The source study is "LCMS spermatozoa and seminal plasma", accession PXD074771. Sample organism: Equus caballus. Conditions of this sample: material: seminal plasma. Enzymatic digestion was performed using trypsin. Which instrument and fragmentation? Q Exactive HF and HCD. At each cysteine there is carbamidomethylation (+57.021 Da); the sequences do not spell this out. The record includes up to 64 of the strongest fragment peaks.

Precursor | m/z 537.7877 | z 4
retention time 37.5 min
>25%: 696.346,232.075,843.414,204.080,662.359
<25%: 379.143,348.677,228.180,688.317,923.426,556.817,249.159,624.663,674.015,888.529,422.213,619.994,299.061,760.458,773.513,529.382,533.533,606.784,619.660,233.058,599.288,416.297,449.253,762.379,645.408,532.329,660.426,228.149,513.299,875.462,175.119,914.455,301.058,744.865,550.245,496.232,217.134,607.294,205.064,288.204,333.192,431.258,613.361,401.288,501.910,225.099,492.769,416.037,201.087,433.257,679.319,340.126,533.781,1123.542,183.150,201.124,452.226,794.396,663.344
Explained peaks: no assignments
Shortlist: not identified
Some peaks fit a peptide that may have been co-isolated: CAFPFNYR, 2+, precursor 537.75. Ions: 175.119 y1, 232.075 b2, 379.143 b3, 452.226 y3, 696.346 y5, 843.414 y6, 914.455 y7